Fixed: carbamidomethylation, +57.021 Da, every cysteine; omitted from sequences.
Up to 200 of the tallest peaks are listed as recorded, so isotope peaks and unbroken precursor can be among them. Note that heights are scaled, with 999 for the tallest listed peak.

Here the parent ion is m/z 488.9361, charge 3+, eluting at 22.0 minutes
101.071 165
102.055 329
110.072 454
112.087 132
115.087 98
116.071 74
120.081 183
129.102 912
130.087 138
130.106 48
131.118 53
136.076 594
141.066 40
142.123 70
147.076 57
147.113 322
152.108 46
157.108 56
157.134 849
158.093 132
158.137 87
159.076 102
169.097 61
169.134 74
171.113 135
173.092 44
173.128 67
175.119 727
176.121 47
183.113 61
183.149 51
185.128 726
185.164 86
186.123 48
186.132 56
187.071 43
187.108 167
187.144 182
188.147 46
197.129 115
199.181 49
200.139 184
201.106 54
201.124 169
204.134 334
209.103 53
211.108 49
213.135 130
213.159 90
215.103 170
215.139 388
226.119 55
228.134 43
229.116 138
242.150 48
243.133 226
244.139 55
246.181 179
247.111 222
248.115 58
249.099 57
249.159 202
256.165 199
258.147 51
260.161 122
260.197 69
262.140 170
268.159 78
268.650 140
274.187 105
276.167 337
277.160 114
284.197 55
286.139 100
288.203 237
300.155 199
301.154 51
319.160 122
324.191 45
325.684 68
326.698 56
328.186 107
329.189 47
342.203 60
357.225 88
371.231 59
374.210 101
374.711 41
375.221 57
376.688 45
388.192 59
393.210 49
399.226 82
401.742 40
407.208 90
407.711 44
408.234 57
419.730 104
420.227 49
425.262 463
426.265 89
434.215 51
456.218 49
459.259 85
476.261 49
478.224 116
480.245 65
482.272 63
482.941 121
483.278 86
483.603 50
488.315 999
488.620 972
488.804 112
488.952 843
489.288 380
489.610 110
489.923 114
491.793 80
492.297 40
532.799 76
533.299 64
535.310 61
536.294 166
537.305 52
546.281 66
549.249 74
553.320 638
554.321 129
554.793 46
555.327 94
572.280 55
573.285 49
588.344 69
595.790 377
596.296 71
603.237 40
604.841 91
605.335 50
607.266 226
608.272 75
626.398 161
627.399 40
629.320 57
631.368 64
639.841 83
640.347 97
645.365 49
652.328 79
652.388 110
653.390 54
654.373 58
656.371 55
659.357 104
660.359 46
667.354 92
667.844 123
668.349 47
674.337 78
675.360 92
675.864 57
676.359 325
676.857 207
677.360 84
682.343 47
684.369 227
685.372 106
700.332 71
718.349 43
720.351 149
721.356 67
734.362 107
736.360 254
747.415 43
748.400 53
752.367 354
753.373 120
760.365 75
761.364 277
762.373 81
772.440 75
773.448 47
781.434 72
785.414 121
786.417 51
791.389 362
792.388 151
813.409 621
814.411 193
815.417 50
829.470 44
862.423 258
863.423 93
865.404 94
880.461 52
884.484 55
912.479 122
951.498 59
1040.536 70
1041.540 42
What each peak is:
175.119,y1
288.203,y2
425.262,y3
213.135,y3 2+
553.320,y4
652.388,y5
326.698,y5 2+
781.434,y6
554.793,y9 2+
676.359,y11 2+
201.124,b2
357.225,b3
684.369,b6
813.409,b7
407.208,b7 2+
912.479,b8
1040.536,b9
157.108,y1-H2O
158.093,y1-NH3
408.234,y3-NH3
535.310,y4-H2O
536.294,y4-NH3
268.650,y4-NH3 2+
546.281,y9-NH3 2+
667.844,y11-NH3 2+
183.113,b2-H2O
173.128,a2
656.371,a6
785.414,a7
884.484,a8
101.071,imm. Q
102.055,imm. E
110.072,imm. H
112.087,imm. R-NH3
176.121,y1 isotope
407.711,b7 2+ isotope
426.265,y3 isotope
554.321,y4 isotope
555.327,y4 2nd isotope
653.390,y5 isotope
668.349,y11-NH3 2+ isotope
676.857,y11 2+ isotope
677.360,y11 2+ 2nd isotope
685.372,b6 isotope
786.417,a7 isotope
814.411,b7 isotope
815.417,b7 2nd isotope
1041.540,b9 isotope
Proposed peptide: LSRPTEEVQHLR
Chance of being right: 99%
Modified residues: none
Chemical formula: C62H105N21O20
Cleavages seen: 9 of 11
Protein's organism: Myxococcus xanthus
Measured neutral mass: 1463.786 Da
Order not shown by the fragments: P4-E6

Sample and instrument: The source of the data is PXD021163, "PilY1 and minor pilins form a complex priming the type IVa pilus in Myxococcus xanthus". The sample was sourced from Myxococcus xanthus DK 1622. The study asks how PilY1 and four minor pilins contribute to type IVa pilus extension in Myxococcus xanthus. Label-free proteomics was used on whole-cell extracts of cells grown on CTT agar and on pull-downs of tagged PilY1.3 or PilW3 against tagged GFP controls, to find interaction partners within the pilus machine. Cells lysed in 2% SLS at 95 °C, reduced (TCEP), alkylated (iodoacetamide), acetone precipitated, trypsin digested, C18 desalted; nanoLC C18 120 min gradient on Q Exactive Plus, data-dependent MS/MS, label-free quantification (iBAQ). enzyme=trypsin.